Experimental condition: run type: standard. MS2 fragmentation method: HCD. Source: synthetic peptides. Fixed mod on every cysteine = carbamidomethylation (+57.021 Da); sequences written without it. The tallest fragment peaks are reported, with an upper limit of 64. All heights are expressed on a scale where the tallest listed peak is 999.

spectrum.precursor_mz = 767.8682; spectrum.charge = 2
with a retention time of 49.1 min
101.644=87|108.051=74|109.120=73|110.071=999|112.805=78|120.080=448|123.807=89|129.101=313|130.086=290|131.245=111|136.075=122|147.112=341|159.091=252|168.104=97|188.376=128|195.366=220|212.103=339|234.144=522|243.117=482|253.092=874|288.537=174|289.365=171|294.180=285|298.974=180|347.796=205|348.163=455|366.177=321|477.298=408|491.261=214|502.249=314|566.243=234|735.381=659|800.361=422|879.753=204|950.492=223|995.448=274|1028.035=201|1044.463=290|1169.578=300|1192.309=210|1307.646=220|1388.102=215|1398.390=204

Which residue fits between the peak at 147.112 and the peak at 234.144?
Gap 87.032: serine (S), residue mass 87.032.

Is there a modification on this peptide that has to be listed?
No modification to report.

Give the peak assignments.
{"110.071": "imm. H", "120.080": "imm. F", "129.101": "y1-H2O", "130.086": "y1-NH3", "147.112": "y1", "159.091": "imm. W", "234.144": "y2", "253.092": "b2", "348.163": "b3-H2O", "366.177": "b3", "491.261": "y4", "735.381": "y6", "800.361": "b7", "1044.463": "b9", "1169.578": "y10"}

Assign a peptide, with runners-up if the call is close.
HDLAESFPFWASK
Conf.: 99%

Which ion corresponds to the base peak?
The annotation at m/z 110.071 is imm. H, which stands for the immonium ion of histidine.

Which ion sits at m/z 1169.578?
The ion y10 gives the peak at m/z 1169.578; it corresponds to the last 10 residues (AESFPFWASK), charge 1+.

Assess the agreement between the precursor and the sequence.
From the calculated m/z, 767.8699, an error of -2.2 ppm follows.